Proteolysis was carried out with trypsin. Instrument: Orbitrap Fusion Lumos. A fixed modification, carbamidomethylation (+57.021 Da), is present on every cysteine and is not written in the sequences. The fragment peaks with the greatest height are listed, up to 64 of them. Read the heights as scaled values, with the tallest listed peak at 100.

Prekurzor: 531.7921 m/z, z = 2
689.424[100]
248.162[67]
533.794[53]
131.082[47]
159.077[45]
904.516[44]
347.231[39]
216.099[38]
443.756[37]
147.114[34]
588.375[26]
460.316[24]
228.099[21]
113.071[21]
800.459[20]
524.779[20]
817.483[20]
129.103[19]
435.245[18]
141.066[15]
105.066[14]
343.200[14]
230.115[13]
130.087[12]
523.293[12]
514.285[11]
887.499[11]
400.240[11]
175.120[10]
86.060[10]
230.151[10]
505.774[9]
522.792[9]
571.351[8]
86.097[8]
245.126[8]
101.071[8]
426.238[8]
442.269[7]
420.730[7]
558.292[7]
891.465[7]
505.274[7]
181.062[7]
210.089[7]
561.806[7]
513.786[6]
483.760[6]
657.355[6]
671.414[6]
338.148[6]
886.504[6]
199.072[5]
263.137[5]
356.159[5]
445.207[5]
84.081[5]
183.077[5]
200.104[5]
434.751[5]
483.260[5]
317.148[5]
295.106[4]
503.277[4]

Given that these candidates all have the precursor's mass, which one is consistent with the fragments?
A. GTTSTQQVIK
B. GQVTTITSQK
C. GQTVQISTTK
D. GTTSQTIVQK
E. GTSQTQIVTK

Answer: E, GTSQTQIVTK. Matching b and y ions: 4 for A, 2 for B, 3 for C, 5 for D and 9 for E.

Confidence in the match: confident, 99%
Identified fragments:
  147.114 y1 +K
  248.162 y2 +T
  347.231 y3 +V
  460.316 y4 +I
  588.375 y5 +Q
  689.424 y6 +T
  817.483 y7 +Q
  904.516 y8 +S
  159.077 b2 +GT
  129.103 y1-H2O
  130.087 y1-NH3
  230.151 y2-H2O
  571.351 y5-NH3
  671.414 y6-H2O
  800.459 y7-NH3
  400.240 y7-H2O^2+
  886.504 y8-H2O
  443.756 y8-H2O^2+
  141.066 b2-H2O
  228.099 b3-H2O
  356.159 b4-H2O
  131.082 a2
  522.792 precursor-H2O^2+
  216.099 internal-SQ
  230.115 internal-QT
  317.148 internal-TSQ
  343.200 internal-TQI
  442.269 internal-TQIV
  445.207 internal-SQTQ
  84.081 immonium K-NH3
  86.097 immonium L/I
  101.071 immonium Q